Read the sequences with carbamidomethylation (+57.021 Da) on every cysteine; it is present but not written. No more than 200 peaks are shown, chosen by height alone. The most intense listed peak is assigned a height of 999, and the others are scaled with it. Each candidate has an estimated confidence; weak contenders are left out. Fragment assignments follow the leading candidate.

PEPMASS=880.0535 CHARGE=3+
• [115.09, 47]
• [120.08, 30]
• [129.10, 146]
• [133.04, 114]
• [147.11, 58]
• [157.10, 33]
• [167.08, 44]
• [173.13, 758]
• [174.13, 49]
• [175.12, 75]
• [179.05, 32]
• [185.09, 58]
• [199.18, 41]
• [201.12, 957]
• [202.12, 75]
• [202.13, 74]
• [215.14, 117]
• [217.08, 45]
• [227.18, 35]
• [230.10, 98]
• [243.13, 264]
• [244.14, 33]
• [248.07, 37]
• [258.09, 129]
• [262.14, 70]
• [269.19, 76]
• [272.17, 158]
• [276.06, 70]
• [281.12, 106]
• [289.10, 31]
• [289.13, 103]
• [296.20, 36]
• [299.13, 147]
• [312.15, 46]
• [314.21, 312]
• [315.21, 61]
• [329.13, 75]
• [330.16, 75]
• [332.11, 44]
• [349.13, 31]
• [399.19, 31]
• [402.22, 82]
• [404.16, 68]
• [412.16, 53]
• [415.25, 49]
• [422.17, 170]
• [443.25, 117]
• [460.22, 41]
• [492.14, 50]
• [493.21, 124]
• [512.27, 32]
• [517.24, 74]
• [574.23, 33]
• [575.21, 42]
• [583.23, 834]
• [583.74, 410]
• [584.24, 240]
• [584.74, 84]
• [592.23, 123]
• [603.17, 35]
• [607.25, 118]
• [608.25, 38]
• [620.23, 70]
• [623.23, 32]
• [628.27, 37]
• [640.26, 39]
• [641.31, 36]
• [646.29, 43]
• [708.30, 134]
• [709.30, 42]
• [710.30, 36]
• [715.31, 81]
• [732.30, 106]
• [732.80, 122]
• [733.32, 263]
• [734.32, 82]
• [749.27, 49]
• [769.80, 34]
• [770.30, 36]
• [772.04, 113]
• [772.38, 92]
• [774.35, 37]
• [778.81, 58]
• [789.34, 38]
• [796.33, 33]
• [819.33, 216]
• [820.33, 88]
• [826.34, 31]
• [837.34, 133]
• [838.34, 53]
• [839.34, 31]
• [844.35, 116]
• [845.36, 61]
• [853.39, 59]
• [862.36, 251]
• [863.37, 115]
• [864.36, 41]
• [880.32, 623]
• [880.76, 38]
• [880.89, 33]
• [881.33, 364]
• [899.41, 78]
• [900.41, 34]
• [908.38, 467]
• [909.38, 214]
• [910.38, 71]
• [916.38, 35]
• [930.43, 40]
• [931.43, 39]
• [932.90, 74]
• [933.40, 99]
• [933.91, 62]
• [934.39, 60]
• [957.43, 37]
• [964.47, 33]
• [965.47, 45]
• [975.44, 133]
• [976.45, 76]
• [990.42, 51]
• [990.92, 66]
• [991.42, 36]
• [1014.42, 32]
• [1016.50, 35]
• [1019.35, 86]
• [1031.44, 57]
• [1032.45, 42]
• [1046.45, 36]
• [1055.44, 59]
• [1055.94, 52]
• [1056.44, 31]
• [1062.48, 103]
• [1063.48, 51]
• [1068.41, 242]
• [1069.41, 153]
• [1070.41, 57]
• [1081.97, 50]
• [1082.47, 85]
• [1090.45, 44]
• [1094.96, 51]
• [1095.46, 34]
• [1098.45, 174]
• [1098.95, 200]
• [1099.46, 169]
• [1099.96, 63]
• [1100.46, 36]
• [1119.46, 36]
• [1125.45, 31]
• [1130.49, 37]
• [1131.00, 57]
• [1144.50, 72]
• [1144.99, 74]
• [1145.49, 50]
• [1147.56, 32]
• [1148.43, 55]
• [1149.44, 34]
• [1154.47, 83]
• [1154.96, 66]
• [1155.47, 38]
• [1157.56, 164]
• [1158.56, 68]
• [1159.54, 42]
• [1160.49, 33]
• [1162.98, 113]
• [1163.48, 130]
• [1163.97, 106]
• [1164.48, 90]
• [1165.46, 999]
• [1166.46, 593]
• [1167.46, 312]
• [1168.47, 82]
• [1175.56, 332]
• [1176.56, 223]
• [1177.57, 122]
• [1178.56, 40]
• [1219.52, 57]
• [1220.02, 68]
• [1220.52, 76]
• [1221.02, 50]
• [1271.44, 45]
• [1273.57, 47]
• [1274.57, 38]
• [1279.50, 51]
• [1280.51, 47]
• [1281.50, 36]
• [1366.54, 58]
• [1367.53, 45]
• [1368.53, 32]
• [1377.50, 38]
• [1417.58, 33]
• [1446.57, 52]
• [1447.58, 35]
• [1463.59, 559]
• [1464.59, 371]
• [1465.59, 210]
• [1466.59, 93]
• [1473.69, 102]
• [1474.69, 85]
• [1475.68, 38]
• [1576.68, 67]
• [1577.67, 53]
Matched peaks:
147.11,y1
262.14,y2
422.17,y3
493.21,y4
607.25,y5
708.30,y6
837.34,y7
908.38,y8
1068.41,y9
1165.46,y10
583.23,y10(2+)
1279.50,y11
640.26,y11(2+)
1366.54,y12
1463.59,y13
732.30,y13(2+)
1576.68,y14
932.90,y16(2+)
990.42,y17(2+)
1098.45,y19(2+)
1162.98,y20(2+)
1219.52,y21(2+)
201.12,b2
314.21,b3
443.25,b4
774.35,b7
934.39,b8
1062.48,b9
1175.56,b10
1473.69,b13
129.10,y1-H2O
404.16,y3-H2O
819.33,y7-H2O
1148.43,y10-NH3
574.23,y10-H2O(2+)
1446.57,y13-NH3
1154.47,y20-NH3(2+)
296.20,b3-H2O
512.27,b5-H2O
641.31,b6-H2O
916.38,b8-H2O
1157.56,b10-H2O
173.13,a2
415.25,a4
1147.56,a10
157.10,PS-CO internal
167.08,PS-H2O internal
185.09,PS internal
199.18,LL-CO internal
215.14,LE-CO internal
217.08,ES internal
227.18,LL internal
230.10,PC-CO internal
243.13,LE internal
248.07,DC-CO internal
258.09,PC internal
276.06,DC internal
281.12,PSN-H2O internal
289.13,CK internal
299.13,PSN internal
312.15,LES-H2O internal
329.13,PCA internal
330.16,LES internal
332.11,SED internal
402.22,CKL internal
492.14,SEDC internal
517.24,DCKL internal
133.04,imm C(cam)
174.13,a2 iso1
202.13,b2 iso1
244.14,LE internal iso1
315.21,b3 iso1
583.74,y10(2+) iso1
584.24,y10(2+) iso2
584.74,y10(2+) iso3
608.25,y5 iso1
709.30,y6 iso1
732.80,y13(2+) iso1
820.33,y7-H2O iso1
838.34,y7 iso1
839.34,y7 iso2
909.38,y8 iso1
910.38,y8 iso2
933.40,y16(2+) iso1
933.91,y16(2+) iso2
990.92,y17(2+) iso1
991.42,y17(2+) iso2
1063.48,b9 iso1
1069.41,y9 iso1
1070.41,y9 iso2
1098.95,y19(2+) iso1
1099.46,y19(2+) iso2
1099.96,y19(2+) iso3
1149.44,y10-NH3 iso1
1154.96,y20-NH3(2+) iso1
1155.47,y20-NH3(2+) iso2
1158.56,b10-H2O iso1
1163.48,y20(2+) iso1
1163.97,y20(2+) iso2
1164.48,y20(2+) iso3
1166.46,y10 iso1
1167.46,y10 iso2
1168.47,y10 iso3
1176.56,b10 iso1
1177.57,b10 iso2
1178.56,b10 iso3
1220.02,y21(2+) iso1
1220.52,y21(2+) iso2
1221.02,y21(2+) iso3
1280.51,y11 iso1
1281.50,y11 iso2
1367.53,y12 iso1
1368.53,y12 iso2
1447.58,y13-NH3 iso1
1464.59,y13 iso1
1465.59,y13 iso2
1466.59,y13 iso3
1474.69,b13 iso1
1475.68,b13 iso2
1577.67,y14 iso1
Sequences that fit:
#1 SLLESEDCKLPSNPCAT(+27.99)TNACDK [0.90]
Theoretical neutral mass: 2637.1357 Da
Precursor error: +1.1 ppm
Explained intensity: 74%
Cleavages seen: 20 of 22
Taxon: Homo sapiens
Order not fixed by the main ion series: S1-L2, S5-E6

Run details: Biological source: Homo sapiens. Experimental condition: material: laser-microdissected glomeruli from FFPE kidney allograft biopsy. The protein sample was treated with trypsin for digestion. MS instrument: Orbitrap Fusion Lumos.